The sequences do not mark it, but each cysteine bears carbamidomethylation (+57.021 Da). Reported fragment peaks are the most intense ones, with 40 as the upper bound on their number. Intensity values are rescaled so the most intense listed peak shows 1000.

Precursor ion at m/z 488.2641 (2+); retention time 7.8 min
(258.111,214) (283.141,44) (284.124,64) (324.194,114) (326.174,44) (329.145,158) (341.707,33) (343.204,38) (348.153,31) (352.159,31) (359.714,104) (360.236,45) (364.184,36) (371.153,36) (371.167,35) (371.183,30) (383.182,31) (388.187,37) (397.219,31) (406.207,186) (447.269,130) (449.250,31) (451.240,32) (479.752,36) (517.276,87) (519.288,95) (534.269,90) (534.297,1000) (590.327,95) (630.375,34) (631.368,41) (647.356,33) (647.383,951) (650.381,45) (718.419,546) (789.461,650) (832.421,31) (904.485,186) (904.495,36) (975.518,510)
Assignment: ADAALSSGRK
Probability correct: 99%
Next best: none
PTMs: none | Molecular formula: C39H70N14O15 | Mass error: -0.9 ppm | Share of listed intensity explained: 83% | Bond coverage: 7 of 9 | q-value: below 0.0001 | Observed mass: 974.514 Da
Ion assignments:
(258.111,214)[b3] (283.141,44)[?] (284.124,64)[?] (324.194,114)[y6^2+] (326.174,44)[?] (329.145,158)[b4] (341.707,33)[?] (343.204,38)[y3-NH3] (348.153,31)[?] (352.159,31)[?] (359.714,104)[y7^2+] (360.236,45)[y3] (364.184,36)[?] (371.153,36)[?] (371.167,35)[?] (371.183,30)[?] (383.182,31)[?] (388.187,37)[?] (397.219,31)[?] (406.207,186)[b9-H2O^2+] (447.269,130)[y4] (449.250,31)[?] (451.240,32)[?] (479.752,36)[parent-NH3^2+] (517.276,87)[y5-NH3] (519.288,95)[?] (534.269,90)[?] (534.297,1000)[y5] (590.327,95)[?] (630.375,34)[?] (631.368,41)[?] (647.356,33)[?] (647.383,951)[y6] (650.381,45)[?] (718.419,546)[y7] (789.461,650)[y8] (832.421,31)[?] (904.485,186)[y9] (904.495,36)[?] (975.518,510)[parent]

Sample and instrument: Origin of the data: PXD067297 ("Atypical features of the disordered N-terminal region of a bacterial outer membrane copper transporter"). Organism of origin: Caulobacter vibrioides NA1000. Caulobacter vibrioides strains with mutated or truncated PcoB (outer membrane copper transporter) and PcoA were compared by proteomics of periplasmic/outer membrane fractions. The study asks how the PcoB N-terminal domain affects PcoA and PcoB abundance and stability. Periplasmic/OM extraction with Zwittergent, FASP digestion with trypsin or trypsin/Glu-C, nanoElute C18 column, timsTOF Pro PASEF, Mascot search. Conditions of this sample: strain: NA1000; medium: PYE. Peptides were generated by digestion with trypsin. The mass spectrometer was timsTOF Pro.